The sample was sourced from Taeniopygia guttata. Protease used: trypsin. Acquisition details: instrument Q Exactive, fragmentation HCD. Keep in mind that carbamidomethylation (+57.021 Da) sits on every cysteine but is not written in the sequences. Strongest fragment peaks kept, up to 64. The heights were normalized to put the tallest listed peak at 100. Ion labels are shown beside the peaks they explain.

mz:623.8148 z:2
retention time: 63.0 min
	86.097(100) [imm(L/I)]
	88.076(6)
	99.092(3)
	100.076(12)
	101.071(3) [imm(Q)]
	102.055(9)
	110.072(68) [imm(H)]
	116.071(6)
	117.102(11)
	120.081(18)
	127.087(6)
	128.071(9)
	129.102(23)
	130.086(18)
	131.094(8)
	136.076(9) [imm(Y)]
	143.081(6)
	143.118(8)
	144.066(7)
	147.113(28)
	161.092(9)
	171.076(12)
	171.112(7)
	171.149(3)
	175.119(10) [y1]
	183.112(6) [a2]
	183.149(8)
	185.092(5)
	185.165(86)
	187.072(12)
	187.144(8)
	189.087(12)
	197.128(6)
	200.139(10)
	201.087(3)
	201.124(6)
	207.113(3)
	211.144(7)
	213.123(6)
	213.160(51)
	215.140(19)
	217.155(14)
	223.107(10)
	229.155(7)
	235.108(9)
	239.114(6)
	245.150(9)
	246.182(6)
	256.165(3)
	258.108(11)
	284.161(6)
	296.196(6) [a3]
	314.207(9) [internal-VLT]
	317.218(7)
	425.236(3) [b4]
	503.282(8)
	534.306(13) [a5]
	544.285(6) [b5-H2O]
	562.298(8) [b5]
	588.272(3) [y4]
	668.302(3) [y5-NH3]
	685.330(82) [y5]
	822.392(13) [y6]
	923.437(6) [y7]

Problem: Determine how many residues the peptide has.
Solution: Residues: 10.

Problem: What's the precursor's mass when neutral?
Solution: 1245.615 Da = 2 × (m/z − 1.00728).

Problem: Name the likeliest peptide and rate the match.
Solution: (pyro)-QVLTHPYYSR
Confidence: secure
Not ruled out: none

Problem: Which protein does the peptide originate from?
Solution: Acrosin (LOC105759945, H0ZWX1), residues 133 to 142.

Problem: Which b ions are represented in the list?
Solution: b4 and b5.